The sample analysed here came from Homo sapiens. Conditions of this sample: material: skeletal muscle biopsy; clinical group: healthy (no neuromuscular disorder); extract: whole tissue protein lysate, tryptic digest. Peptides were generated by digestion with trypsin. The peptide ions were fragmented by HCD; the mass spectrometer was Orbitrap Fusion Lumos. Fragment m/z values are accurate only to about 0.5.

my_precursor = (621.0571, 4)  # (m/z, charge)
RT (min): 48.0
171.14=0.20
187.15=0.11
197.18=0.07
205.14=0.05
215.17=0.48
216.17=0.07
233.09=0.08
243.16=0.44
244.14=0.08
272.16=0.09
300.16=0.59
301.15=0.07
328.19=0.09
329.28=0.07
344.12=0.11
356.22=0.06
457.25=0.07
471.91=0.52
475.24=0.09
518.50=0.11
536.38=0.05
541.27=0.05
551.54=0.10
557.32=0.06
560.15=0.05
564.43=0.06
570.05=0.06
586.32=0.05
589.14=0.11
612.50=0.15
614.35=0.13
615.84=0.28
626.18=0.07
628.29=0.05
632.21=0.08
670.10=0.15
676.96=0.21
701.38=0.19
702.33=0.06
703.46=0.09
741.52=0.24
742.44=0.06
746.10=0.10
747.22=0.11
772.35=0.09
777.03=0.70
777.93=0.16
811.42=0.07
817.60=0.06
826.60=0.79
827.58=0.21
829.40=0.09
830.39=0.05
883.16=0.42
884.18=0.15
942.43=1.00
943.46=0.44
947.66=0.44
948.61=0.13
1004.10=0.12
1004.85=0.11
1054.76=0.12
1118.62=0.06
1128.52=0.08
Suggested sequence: LEMTLEIVAESEHEERPAGQGR (high, 99%)
Modified residues: none
Formula: C103H169N31O38S
Precursor error: +1.1 ppm
Source protein: Dysferlin (DYSF, O75923)
Position in protein: 1985-2006
Taxon: Homo sapiens
Residues whose order the peaks leave open: L1-E2, A9-E10, S11-R22
Interpreted peaks: 826.60 -> y15²⁺, 777.03 -> y14²⁺, 215.17 -> a2, 243.16 -> b2, 947.66 -> y17²⁺, 883.16 -> y16²⁺, 741.52 -> y7 or y13²⁺, 676.96 -> y12²⁺, 1054.76 -> y19²⁺, 1004.10 -> y18²⁺, 747.22 -> y20³⁺, 518.50 -> y14³⁺, 589.14 -> y16³⁺, 551.54 -> y15³⁺, 703.46 -> y19³⁺, 475.24 -> b4, 632.21 -> y17³⁺, 457.25 -> b4-H2O, 356.22 -> b3-H2O, 1118.62 -> y10-H2O